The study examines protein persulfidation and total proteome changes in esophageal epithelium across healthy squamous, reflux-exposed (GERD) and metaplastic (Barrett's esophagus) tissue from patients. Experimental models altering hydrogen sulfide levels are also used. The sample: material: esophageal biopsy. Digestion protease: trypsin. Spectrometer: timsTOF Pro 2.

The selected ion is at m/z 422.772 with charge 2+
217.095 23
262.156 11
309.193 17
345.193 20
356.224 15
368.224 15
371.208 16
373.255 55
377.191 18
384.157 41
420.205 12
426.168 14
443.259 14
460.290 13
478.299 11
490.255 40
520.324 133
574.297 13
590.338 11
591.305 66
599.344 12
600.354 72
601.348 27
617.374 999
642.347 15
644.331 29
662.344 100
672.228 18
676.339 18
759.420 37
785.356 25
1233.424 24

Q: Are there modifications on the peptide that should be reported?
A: Modifications to report: none.

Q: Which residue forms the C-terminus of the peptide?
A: Arginine (R)

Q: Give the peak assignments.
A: 617.374 y5, 520.324 y4, 600.354 y5-NH3, 373.255 y3, 309.193 y5 2+, 356.224 y3-NH3

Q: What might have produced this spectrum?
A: VKPFVVR
Reliability: 90%
Not ruled out: none close

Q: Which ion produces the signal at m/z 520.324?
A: The identity of the m/z 520.324 peak is y4: the last 4 residues (FVVR), charge 1+.

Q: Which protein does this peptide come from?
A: Hypoxia up-regulated protein 1 (HYOU1, Q9Y4L1), residues 432 to 438.